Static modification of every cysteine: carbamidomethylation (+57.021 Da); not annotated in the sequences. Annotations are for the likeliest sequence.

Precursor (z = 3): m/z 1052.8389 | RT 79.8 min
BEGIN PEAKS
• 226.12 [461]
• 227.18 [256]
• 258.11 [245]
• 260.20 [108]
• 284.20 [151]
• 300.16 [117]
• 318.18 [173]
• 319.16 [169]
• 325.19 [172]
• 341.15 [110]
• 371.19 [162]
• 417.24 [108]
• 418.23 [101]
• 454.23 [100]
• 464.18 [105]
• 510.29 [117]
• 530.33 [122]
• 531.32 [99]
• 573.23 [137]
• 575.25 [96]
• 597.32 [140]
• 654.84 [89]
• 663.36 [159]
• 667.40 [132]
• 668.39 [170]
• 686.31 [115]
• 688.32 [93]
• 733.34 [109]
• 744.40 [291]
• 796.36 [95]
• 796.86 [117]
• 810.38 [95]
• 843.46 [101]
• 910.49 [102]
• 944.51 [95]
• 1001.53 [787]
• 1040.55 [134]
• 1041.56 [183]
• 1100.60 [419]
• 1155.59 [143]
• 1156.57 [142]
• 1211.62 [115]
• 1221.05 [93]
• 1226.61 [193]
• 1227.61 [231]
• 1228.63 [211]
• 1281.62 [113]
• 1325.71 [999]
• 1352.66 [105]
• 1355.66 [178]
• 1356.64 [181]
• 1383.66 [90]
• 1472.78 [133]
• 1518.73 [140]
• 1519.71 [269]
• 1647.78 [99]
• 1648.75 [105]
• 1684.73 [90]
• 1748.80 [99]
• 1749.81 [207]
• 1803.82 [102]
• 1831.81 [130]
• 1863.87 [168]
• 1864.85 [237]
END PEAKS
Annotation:
260.20 y2+
325.19 PQV internal
510.29 y4+
575.25 b5+
597.32 y5+
654.84 y12-NH3++
663.36 y12++
688.32 b6+
744.40 y6+
843.46 y7+
944.51 y8+
1001.53 y9+
1100.60 y10+
1211.62 y11-NH3+
1281.62 b11+
1325.71 y12+
1352.66 b12+
1383.66 y24-H2O++
1472.78 y13+
1684.73 b15+
1803.82 a16+
1831.81 b16+
Possible sequences:
  ISGDW[Oxidation]ILSHQQADGCFPQVGTVFSSYLK - more likely than not
Observed mass: 3155.495 Da

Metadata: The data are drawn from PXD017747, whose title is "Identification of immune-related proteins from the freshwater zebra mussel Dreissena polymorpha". Taxon: Dreissena polymorpha. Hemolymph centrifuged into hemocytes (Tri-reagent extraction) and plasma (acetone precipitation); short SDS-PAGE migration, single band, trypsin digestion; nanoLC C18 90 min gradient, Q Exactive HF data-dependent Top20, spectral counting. The digestion used trypsin. Instrument for these spectra: Q Exactive HF.